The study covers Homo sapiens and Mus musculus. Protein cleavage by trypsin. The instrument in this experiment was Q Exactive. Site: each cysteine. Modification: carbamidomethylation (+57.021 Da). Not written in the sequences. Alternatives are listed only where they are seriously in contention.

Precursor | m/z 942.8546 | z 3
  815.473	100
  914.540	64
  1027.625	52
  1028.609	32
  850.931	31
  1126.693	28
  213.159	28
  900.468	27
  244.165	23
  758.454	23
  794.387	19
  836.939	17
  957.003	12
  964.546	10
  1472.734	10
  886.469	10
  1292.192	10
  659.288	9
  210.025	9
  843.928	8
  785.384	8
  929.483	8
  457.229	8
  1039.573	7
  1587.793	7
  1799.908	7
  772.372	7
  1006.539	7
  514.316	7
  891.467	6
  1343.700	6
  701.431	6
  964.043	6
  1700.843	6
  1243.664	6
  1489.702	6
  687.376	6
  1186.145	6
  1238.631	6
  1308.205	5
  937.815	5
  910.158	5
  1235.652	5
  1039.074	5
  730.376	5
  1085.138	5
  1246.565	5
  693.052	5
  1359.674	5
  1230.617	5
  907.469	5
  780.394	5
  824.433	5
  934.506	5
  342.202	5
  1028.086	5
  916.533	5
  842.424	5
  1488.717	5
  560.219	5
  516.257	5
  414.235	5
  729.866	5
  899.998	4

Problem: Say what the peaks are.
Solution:
  244.17 y2
  701.43 y6
  758.45 y7
  815.47 y8
  914.54 y9
  1027.63 y10
  514.32 y10(2+)
  1126.69 y11
  900.00 y17(2+)
  964.04 y18(2+)
  1028.09 y19(2+)
  213.16 b2
  342.20 b3
  457.23 b4
  659.29 b6
  772.37 b7
  900.47 b8
  1230.62 b11
  1343.70 b12
  729.87 b13(2+)
  794.39 b14(2+)
  1700.84 b15
  850.93 b15(2+)
  1799.91 b16
  957.00 b17(2+)
  1006.54 b18(2+)
  1235.65 b23(2+)
  1292.19 b24(2+)
  785.38 b14-H2O(2+)
  842.42 b15-NH3(2+)
  891.47 b16-H2O(2+)
  964.55 y18(2+) isotope

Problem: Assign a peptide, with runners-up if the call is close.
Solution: VLEDSDLKKSDIDEIVLVGGSTRIPK (almost certain)

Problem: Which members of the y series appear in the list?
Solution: y2, y6, y7, y8, y9, y10, y11, y17, y18 and y19.

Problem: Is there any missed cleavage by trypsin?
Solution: missed=3; after K8, K9 and R23.